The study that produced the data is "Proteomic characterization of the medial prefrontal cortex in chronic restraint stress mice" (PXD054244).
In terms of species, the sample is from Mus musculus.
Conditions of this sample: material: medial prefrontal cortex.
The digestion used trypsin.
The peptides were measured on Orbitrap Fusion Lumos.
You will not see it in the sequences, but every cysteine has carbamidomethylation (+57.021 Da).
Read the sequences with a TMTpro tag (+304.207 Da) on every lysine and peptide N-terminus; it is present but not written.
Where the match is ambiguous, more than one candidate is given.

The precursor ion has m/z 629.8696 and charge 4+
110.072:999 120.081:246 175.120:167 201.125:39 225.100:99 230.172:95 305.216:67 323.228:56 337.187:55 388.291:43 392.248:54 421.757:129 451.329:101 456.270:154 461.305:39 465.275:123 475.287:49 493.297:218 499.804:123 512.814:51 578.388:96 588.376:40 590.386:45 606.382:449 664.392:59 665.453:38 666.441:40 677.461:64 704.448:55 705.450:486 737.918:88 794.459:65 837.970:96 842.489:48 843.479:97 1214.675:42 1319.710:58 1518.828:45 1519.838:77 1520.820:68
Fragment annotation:
- y1 +R, 175.120
- y5++, 499.804
- y7 +TD, 1214.675
- y9++ +FL, 737.918
- y10++ +L, 794.459
- y11++ +S, 837.970
- b1 +S, 392.248
- b2 +T, 493.297
- b3 +L, 606.382
- b4 +V, 705.450
- b5++ +H, 421.757
- b6++ +S, 465.275
- b2-H2O, 475.287
- b3-H2O, 588.376
- b6-H2O++, 456.270
- b7-H2O++, 512.814
- a3, 578.388
- int SL, 201.125
- int HS, 225.100
- imm H, 110.072
- imm F, 120.081
- intact tag, 305.216
Peptide call: STLVHSLFLTDLYKDR (prob. 99%)
Mods: only the fixed ones
Molecular formula: C103[13C]14H188N24[15N]4O32
Precursor mass error: +7.8 ppm
Backbone bonds with an ion: 10 of 15